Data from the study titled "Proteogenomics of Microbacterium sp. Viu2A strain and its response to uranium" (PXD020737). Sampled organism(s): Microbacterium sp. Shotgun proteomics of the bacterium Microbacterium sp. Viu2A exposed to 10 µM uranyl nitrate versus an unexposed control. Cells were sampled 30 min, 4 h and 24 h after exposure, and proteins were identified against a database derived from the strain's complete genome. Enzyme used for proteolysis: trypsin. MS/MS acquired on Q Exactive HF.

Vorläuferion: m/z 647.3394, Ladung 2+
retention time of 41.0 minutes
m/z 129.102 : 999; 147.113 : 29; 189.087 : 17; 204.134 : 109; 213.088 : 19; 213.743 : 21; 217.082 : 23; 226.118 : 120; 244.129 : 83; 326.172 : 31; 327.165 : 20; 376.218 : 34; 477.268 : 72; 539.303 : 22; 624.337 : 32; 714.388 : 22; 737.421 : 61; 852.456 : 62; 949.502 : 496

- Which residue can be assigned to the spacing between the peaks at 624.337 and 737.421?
  Taking the difference yields 113.084, in agreement with leucine or isoleucine (L/I), residue mass 113.084.

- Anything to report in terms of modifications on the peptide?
  No modification to report.

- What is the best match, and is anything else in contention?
  1) TDKPDLFTTAGK, high

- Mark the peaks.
  129.102 y1-H2O
147.113 y1
189.087 a2
204.134 y2
213.088 int PD
217.082 b2
244.129 int DK
326.172 int PDL
327.165 b3-H2O
376.218 y4
477.268 y5
539.303 y10²⁺
624.337 y6
737.421 y7
852.456 y8
949.502 y9

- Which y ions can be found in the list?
  y1, y2, y4, y5, y6, y7, y8, y9 and y10.

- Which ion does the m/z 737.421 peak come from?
  m/z 737.421 corresponds to y7, i.e. the last 7 residues (LFTTAGK), charge 1+.